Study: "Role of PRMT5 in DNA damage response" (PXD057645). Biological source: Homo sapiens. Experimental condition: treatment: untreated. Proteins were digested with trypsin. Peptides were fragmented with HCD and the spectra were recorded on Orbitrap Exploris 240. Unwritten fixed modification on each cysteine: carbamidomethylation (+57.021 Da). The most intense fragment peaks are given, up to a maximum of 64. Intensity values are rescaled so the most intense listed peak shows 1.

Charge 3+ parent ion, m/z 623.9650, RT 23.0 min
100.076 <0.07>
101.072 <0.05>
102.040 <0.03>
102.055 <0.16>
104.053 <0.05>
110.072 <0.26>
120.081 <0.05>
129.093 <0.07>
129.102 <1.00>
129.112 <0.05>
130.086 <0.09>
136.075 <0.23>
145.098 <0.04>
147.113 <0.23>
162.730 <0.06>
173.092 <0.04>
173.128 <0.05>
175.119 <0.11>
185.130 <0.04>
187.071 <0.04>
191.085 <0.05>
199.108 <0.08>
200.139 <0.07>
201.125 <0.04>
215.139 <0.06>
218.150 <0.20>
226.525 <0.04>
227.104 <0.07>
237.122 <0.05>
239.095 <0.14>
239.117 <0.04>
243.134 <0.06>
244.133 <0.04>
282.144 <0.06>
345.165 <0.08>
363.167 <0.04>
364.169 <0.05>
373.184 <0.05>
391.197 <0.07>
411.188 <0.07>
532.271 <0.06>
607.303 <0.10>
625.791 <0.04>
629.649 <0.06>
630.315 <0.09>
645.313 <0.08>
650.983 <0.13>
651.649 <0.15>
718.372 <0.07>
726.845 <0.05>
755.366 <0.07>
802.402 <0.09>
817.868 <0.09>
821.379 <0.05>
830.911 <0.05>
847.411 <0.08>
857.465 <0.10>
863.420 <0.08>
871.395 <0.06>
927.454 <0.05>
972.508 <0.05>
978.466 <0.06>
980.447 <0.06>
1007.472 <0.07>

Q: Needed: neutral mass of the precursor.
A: A neutral mass of 1868.873 Da follows from (m/z − 1.00728) × 3.

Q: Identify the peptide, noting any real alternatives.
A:
1. KTYQAYHMESVNAEAK [0.99]

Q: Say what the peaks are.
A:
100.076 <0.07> [?]
101.072 <0.05> [Imm-Q]
102.040 <0.03> [?]
102.055 <0.16> [Imm-E]
104.053 <0.05> [Imm-M]
110.072 <0.26> [Imm-H]
120.081 <0.05> [?]
129.093 <0.07> [?]
129.102 <1.00> [y1-H2O]
129.112 <0.05> [?]
130.086 <0.09> [y1-NH3]
136.075 <0.23> [Imm-Y]
145.098 <0.04> [?]
147.113 <0.23> [y1]
162.730 <0.06> [?]
173.092 <0.04> [?]
173.128 <0.05> [?]
175.119 <0.11> [?]
185.130 <0.04> [?]
187.071 <0.04> [?]
191.085 <0.05> [?]
199.108 <0.08> [?]
200.139 <0.07> [y2-H2O]
201.125 <0.04> [y2-NH3]
215.139 <0.06> [?]
218.150 <0.20> [y2]
226.525 <0.04> [?]
227.104 <0.07> [?]
237.122 <0.05> [?]
239.095 <0.14> [?]
239.117 <0.04> [?]
243.134 <0.06> [?]
244.133 <0.04> [?]
282.144 <0.06> [?]
345.165 <0.08> [?]
363.167 <0.04> [YQA internal]
364.169 <0.05> [?]
373.184 <0.05> [?]
391.197 <0.07> [?]
411.188 <0.07> [?]
532.271 <0.06> [y5]
607.303 <0.10> [?]
625.791 <0.04> [?]
629.649 <0.06> [?]
630.315 <0.09> [?]
645.313 <0.08> [?]
650.983 <0.13> [?]
651.649 <0.15> [?]
718.372 <0.07> [y7]
726.845 <0.05> [b12^2]
755.366 <0.07> [b6]
802.402 <0.09> [?]
817.868 <0.09> [b14-H2O^2]
821.379 <0.05> [?]
830.911 <0.05> [?]
847.411 <0.08> [y8]
857.465 <0.10> [?]
863.420 <0.08> [?]
871.395 <0.06> [y15^2]
927.454 <0.05> [?]
972.508 <0.05> [?]
978.466 <0.06> [y9]
980.447 <0.06> [?]
1007.472 <0.07> [?]

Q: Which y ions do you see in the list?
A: y1, y2, y5, y7, y8, y9 and y15.

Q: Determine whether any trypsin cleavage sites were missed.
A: The count is 1, after K1.

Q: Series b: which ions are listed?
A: b6 and b12.